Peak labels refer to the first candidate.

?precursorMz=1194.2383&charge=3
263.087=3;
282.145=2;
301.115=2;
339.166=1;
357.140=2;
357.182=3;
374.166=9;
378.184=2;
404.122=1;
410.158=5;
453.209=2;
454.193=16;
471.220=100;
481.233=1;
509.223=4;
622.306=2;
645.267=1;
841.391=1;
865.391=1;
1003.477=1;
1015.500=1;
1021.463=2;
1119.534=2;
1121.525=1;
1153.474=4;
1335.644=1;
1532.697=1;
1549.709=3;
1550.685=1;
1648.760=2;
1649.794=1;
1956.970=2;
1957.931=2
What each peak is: 374.166: y4, 471.220: y5 +P, 1648.760: y16, 263.087: b2 +MM, 410.158: b3 +F, 509.223: b4 +V, 622.306: b5 +L, 865.391: b7 +QD, 1153.474: b9 +C[Carbamidomethyl]Q, 357.140: y4-NH3, 453.209: y5-H2O, 454.193: y5-NH3, 282.145: internal PPS, 339.166: internal PPSG, 378.184: internal MFV, 404.122: internal QDC[Carbamidomethyl]
Shortlist: {"MMFVLQDC[Carbamidomethyl]QPLVVGGQEYKEDLGTNSGLPPSGN": 0.90}
Mods: carbamidomethylation on C8 | Error: +6.9 ppm | Share of listed intensity explained: 84% | From protein: Cupin type-2 domain-containing protein (SMACR_03348, A0A8S8ZK08) | Residues the ladder does not order: Q6-D7, C8-Q9, P10-E17, Y18-L28, P30-N33

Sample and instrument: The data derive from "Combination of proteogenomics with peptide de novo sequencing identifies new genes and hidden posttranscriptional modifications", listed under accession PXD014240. Sample source (organism): Sordaria macrospora. Experimental condition: strain: R19027 (wild type); genotype: wild type; genome: PRJNA391581; material: mycelium; time: 7 days; medium: BMM liquid medium; method: trypsin digestion, pH 8. Proteins were proteolysed with trypsin.